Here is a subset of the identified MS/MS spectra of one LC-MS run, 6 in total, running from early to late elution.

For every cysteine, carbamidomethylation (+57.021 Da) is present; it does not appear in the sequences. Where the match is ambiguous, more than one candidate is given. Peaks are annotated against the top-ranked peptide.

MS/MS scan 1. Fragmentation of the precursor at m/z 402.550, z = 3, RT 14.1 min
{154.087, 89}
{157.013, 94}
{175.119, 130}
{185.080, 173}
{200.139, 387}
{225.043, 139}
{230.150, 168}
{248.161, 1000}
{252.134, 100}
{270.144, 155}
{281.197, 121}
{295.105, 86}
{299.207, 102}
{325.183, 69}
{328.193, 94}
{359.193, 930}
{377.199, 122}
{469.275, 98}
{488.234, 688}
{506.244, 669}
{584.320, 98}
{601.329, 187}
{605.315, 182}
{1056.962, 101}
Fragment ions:
248.161 → y2
377.199 → y3
506.244 → y4
605.315 → y5
200.139 → b2
299.207 → b3
601.329 → b6
230.150 → y2-H2O
359.193 → y3-H2O
488.234 → y4-H2O
281.197 → b3-H2O
469.275 → b5-H2O
Putative IDs:
1) AKVSTNVEETK (99%)

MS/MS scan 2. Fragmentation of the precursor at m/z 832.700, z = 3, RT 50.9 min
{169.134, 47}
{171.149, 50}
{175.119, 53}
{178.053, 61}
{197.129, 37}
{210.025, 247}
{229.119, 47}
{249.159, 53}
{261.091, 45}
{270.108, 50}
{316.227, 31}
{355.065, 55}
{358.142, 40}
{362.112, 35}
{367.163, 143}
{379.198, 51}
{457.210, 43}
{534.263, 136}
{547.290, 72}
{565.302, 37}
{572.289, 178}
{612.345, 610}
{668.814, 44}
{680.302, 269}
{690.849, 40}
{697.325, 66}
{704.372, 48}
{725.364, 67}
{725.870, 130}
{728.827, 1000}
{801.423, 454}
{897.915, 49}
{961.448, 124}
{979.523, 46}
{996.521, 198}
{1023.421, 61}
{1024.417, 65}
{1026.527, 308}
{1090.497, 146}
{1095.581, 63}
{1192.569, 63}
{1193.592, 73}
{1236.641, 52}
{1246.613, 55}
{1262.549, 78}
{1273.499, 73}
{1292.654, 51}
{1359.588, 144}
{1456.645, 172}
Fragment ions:
175.119 → y1
534.263 → y5
704.372 → y7
801.423 → y8
961.448 → y9
1090.497 → y10
1262.549 → y12
1359.588 → y13
680.302 → y13^2
1456.645 → y14
728.827 → y14^2
362.112 → b3
1023.421 → b10-NH3
169.134 → internal-VP-CO
197.129 → internal-VP
270.108 → internal-PGD
367.163 → internal-PPGD
379.198 → internal-PPPS
565.302 → internal-PPPSSV
1024.417 → b10-NH3 isotope
Putative IDs:
1) SCNNPPPSSVPPGDECPGLGSNTR (90%)

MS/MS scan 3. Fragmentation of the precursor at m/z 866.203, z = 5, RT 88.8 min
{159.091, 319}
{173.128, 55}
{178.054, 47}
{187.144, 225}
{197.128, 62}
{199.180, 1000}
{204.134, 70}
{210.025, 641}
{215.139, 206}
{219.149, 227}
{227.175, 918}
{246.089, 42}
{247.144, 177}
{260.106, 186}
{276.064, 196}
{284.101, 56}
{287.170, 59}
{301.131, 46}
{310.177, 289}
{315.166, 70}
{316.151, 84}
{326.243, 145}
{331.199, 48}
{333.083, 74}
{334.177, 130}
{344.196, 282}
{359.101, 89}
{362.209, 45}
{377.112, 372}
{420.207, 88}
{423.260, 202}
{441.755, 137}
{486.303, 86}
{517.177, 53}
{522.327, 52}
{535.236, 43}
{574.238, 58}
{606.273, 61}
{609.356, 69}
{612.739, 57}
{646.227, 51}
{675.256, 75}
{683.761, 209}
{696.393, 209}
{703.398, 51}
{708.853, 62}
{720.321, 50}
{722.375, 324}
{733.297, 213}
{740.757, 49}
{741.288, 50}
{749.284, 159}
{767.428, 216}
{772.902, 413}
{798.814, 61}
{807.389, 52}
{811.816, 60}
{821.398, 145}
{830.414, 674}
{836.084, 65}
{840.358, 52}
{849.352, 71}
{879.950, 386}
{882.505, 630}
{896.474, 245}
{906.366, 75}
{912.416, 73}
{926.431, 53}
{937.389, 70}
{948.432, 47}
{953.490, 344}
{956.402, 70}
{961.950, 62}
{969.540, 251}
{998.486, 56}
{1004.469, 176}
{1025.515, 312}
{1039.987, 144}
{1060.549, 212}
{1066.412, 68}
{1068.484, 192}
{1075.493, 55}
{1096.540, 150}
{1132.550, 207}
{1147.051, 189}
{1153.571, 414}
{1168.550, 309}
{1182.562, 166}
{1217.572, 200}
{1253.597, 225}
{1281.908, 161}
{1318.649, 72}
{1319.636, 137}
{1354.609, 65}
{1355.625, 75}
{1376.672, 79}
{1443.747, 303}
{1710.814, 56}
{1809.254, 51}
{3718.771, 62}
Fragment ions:
310.177 → y2
423.260 → y3
522.327 → y4
609.356 → y5
696.393 → y6
767.428 → y7
896.474 → y8
1025.515 → y9
1096.540 → y10
1153.571 → y11
1004.469 → y18^2
1039.987 → y19^2
1217.572 → y23^2
1318.649 → y25^2
227.175 → b2
326.243 → b3
1075.493 → b20^2
199.180 → a2
315.166 → internal-NSL
333.083 → internal-CGD
159.091 → immonium W
Putative IDs:
1) LLVCGDGGGREYNWNMAAANVACHDKNSLGAEEASSVLYK (90%)

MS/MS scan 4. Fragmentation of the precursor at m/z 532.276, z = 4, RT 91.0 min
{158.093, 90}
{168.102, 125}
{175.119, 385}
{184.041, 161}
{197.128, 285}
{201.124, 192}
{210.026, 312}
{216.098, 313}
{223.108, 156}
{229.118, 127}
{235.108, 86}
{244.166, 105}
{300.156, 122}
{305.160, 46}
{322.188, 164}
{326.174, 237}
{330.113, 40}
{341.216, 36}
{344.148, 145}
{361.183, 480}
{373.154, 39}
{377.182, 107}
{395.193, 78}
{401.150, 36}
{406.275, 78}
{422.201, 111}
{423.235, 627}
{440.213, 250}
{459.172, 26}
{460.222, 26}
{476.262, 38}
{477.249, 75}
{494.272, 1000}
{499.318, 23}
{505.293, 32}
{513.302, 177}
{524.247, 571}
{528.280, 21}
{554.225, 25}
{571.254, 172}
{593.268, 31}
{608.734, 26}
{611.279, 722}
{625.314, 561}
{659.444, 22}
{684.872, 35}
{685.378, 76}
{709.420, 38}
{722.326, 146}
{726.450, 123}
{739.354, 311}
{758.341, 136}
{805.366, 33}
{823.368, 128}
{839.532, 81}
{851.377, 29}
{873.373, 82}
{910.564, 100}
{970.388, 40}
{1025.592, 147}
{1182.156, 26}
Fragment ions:
175.119 → y1
361.183 → y3
524.247 → y4
611.279 → y5
758.341 → y6
873.373 → y7
499.318 → b4
726.450 → b6
839.532 → b7
910.564 → b8
1025.592 → b9
513.302 → b9^2
684.872 → b12^2
158.093 → y1-NH3
593.268 → y5-H2O
970.388 → y8-H2O
805.366 → y14-H2O^2
709.420 → b6-NH3
300.156 → internal-LAD
341.216 → internal-QVL
459.172 → internal-DLDD
Putative IDs:
1) KKLEQVLADLDDFSYGER (99%)

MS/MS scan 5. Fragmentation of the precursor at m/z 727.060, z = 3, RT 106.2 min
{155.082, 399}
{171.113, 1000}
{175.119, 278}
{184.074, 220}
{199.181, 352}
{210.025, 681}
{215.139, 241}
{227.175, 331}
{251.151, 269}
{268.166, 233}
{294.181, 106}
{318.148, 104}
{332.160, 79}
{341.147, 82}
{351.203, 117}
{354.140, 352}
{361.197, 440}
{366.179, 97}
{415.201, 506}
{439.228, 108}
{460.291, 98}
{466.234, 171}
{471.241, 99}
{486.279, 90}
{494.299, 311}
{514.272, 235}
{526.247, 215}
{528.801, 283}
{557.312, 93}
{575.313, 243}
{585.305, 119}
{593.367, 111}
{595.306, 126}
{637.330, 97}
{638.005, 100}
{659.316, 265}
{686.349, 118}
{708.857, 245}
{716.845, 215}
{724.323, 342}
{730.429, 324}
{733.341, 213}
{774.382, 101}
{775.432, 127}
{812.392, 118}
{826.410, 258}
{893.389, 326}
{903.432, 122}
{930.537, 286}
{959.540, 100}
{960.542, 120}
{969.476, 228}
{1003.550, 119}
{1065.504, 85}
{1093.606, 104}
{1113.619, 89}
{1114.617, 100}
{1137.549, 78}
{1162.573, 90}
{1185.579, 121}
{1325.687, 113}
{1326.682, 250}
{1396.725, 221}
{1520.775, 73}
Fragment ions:
494.299 → y4
593.367 → y5
730.429 → y6
930.537 → y8
1093.606 → y9
1325.687 → y11
1396.725 → y12
171.113 → b2
Putative IDs:
1) AVVPGLM(+15.99)VATMYTVHVYALK (85%)

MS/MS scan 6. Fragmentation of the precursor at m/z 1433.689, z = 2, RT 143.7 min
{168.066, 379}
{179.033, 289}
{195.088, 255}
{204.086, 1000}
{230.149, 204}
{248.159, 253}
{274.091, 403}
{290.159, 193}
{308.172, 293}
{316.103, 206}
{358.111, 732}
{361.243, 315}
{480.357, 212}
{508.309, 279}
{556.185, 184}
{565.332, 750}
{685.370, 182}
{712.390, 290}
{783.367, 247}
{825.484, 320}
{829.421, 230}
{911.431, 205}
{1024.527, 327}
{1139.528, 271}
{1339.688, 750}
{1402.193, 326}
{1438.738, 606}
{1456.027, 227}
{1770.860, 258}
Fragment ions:
248.159 → y2
361.243 → y3
508.309 → y4
565.332 → y5
712.390 → y6
825.484 → y7
1339.688 → y12
1438.738 → y13
195.088 → b2
308.172 → b3
783.367 → b7
911.431 → b8
1024.527 → b9
230.149 → y2-H2O
290.159 → b3-H2O
Putative IDs:
1) HGITIM(+15.99)NQIDECVGNLDDLFGFLTK (99%)

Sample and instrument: The sample under study is from Salmo salar. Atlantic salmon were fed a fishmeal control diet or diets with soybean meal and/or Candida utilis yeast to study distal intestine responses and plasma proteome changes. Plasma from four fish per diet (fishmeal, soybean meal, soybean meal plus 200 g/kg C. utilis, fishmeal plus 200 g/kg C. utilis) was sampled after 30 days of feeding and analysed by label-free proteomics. The sample: material: blood plasma. Digested with trypsin. Acquired on Q Exactive.